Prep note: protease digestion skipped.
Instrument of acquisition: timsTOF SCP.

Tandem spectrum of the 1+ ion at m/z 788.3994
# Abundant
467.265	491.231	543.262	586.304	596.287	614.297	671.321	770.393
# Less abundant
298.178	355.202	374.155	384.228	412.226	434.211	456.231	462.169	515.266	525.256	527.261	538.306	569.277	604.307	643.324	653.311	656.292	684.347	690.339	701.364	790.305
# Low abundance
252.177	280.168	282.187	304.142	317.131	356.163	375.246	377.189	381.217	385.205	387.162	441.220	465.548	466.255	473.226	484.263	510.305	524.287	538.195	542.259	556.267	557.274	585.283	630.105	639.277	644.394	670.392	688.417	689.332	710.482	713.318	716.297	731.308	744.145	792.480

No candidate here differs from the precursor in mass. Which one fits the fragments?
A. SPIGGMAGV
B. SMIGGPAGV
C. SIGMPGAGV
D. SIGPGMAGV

Best fit: A
b and y ions with a match: 11 for A, 4 for B, 4 for C and 8 for D.

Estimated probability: 99%
Peak annotations: 377.189 y4, 434.211 y5, 491.231 y6, 604.307 y7, 701.364 y8, 298.178 b3, 355.202 b4, 412.226 b5, 543.262 b6, 614.297 b7, 671.321 b8, 525.256 b6-H2O, 596.287 b7-H2O, 653.311 b8-H2O, 384.228 a5, 515.266 a6, 586.304 a7, 643.324 a8, 770.393 parent-H2O, 317.131 int GGMA, 456.231 int PIGGM, 527.261 int PIGGMA